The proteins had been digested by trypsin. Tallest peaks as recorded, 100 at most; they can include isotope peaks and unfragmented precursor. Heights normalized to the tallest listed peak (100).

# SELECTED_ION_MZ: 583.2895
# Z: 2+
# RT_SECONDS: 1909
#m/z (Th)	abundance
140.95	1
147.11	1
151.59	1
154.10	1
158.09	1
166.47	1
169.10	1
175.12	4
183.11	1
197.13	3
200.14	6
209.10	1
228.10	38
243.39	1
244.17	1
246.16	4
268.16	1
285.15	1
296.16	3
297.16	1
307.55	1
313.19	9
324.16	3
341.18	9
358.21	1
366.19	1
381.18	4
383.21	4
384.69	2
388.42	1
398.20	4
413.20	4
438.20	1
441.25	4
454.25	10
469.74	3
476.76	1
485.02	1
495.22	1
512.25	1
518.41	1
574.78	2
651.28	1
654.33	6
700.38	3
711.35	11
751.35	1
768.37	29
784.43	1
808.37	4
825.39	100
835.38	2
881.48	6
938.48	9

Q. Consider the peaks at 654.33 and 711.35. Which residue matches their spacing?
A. The residue matching the gap of 57.02 is glycine (G), residue mass 57.02.

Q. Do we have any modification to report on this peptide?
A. Yep: acetylation on the N-terminus.

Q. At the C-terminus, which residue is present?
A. The residue is arginine (R).

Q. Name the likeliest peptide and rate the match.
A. [+42.0106]-ANLGGGAEAHAR
ID confidence: firm

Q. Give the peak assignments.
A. [(175.12, "y1"), (246.16, "y2"), (383.21, "y3"), (454.25, "y4"), (654.33, "y6"), (711.35, "y7"), (768.37, "y8"), (384.69, "y8 2+"), (825.39, "y9"), (413.20, "y9 2+"), (938.48, "y10"), (469.74, "y10 2+"), (228.10, "b2"), (341.18, "b3"), (398.20, "b4"), (512.25, "b6"), (158.09, "y1-NH3"), (366.19, "y3-NH3"), (751.35, "y8-NH3"), (808.37, "y9-NH3"), (324.16, "b3-NH3"), (381.18, "b4-NH3"), (438.20, "b5-NH3"), (495.22, "b6-NH3"), (313.19, "a3"), (574.78, "precursor-NH3 2+"), (209.10, "internal AH"), (285.15, "internal NLG")]

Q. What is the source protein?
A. DExH-box ATP-dependent RNA helicase DExH12 (BRR2A, Q9SYP1), residues 2 to 13 (shared; other genes: 3).

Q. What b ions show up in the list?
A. b2, b3, b4 and b6.

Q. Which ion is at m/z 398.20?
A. Identity of m/z 398.20: b4 - the first 4 residues (ANLG), charge 1+.

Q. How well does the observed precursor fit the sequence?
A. The error is +0.7 ppm relative to the theoretical m/z of 583.2891.